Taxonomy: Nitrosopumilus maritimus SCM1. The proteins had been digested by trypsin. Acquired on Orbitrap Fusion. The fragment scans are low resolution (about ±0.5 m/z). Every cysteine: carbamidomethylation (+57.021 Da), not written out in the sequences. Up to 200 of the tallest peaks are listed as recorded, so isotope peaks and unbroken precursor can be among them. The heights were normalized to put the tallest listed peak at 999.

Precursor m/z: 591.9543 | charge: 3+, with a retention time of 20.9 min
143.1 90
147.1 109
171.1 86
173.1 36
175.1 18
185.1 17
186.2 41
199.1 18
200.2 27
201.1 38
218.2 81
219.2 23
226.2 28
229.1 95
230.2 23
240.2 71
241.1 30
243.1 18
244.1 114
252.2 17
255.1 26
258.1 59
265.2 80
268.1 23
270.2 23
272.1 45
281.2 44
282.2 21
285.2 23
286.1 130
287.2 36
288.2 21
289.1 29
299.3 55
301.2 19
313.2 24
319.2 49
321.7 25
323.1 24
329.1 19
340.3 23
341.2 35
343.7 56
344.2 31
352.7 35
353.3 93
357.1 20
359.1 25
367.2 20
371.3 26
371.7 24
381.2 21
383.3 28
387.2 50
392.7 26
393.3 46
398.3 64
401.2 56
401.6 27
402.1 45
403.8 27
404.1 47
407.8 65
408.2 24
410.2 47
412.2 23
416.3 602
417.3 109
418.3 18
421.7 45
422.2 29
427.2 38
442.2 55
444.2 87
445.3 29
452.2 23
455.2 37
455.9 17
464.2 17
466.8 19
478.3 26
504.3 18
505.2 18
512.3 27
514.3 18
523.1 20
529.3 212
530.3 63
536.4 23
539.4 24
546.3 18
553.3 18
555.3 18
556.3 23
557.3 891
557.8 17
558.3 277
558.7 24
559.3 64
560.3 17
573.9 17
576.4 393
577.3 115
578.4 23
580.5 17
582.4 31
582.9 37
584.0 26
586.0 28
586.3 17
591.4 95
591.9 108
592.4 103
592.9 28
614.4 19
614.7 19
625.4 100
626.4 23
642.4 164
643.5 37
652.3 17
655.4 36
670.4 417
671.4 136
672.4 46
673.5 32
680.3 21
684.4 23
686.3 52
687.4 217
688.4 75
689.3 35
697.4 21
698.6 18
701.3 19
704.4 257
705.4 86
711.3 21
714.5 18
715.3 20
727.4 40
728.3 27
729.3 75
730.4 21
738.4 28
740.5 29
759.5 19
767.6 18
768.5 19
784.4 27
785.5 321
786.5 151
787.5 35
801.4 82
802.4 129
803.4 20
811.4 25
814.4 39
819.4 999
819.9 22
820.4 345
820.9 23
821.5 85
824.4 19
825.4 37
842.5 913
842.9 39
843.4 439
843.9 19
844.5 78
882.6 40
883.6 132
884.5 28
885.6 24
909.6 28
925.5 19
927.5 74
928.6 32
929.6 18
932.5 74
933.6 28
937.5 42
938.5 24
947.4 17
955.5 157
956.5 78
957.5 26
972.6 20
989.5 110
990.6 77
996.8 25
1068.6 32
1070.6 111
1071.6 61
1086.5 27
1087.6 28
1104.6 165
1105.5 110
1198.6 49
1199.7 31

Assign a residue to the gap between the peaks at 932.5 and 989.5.
The gap amounts to 57.0; the matching residue is glycine (G) at residue mass 57.0.

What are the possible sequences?
1) DRDGIIDGLDQCPTAK, probability 99%

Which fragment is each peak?
147.1 [y1] | 218.2 [y2] | 244.1 [a2] | 272.1 [b2] | 319.2 [y3] | 387.2 [b3] | 416.3 [y4] | 417.3 [y4 isotope] | 444.2 [b4] | 445.3 [b4 isotope] | 529.3 [a5] | 557.3 [b5] | 576.4 [y5] | 577.3 [y5 isotope] | 642.4 [a6] | 670.4 [b6] | 671.4 [b6 isotope] | 687.4 [y6-NH3] | 688.4 [y6-NH3 isotope] | 704.4 [y6] | 705.4 [y6 isotope] | 785.5 [b7] | 786.5 [b7 isotope] | 801.4 [y7-H2O] | 802.4 [y7-NH3] | 803.4 [y7-NH3 isotope] | 819.4 [y7] | 842.5 [b8] | 932.5 [y8] | 933.6 [y8 isotope] | 955.5 [b9] | 956.5 [b9 isotope] | 989.5 [y9] | 990.6 [y9 isotope] | 1070.6 [b10] | 1071.6 [b10 isotope] | 1104.6 [y10] | 1105.5 [y10 isotope] | 1198.6 [b11] | 1199.7 [b11 isotope]

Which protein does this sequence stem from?
AAA ATPase containing von Willebrand factor type A (VWA) domain (Nmar_1528, A9A4X0), residues 369 to 384.

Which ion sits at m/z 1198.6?
The signal at m/z 1198.6 is annotated b11: the first 11 residues (DRDGIIDGLDQ), charge 1+.